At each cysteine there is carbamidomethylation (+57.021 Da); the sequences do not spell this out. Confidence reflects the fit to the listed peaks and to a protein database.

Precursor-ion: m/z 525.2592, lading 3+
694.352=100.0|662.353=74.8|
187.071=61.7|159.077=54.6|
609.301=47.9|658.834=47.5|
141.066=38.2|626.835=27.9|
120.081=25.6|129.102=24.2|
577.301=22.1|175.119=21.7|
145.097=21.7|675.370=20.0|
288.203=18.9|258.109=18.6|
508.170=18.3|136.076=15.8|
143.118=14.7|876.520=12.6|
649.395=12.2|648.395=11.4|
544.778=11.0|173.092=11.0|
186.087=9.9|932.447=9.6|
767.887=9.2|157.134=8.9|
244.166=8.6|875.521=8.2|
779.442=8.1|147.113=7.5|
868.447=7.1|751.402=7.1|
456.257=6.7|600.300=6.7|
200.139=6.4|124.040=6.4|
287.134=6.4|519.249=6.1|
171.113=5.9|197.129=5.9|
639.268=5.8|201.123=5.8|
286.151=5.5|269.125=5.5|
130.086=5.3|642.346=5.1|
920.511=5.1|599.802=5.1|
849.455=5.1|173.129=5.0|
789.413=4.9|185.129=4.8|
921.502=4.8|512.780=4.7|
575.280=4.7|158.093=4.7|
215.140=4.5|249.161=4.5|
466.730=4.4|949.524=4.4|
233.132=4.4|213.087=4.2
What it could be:
  GEAVERPPVWM(+15.99)MR [fair]
  GEAVERPPVWMM(+15.99)R [speculative]
Measured neutral mass: 1572.756 Da
Labelled peaks (first sequence):
175.119: y1
639.268: y4
932.447: y7
466.730: y7 2+
544.778: y8 2+
609.301: y9 2+
658.834: y10 2+
694.352: y11 2+
187.071: b2
258.109: b3
158.093: y1-NH3
575.280: y4-CH4SO
868.447: y7-CH4SO
512.780: y8-CH4SO 2+
577.301: y9-CH4SO 2+
600.300: y9-H2O 2+
626.835: y10-CH4SO 2+
662.353: y11-CH4SO 2+
159.077: a2
143.118: int(AV-CO)
171.113: int(AV)
197.129: int(PV)
286.151: int(ER)
456.257: int(AVER)

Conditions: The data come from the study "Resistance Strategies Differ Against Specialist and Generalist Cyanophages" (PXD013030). Sample details: organism: Synechococcus; treatment: cyanophage infection. Digestion enzyme: trypsin. How were the spectra acquired? On Q Exactive, using HCD.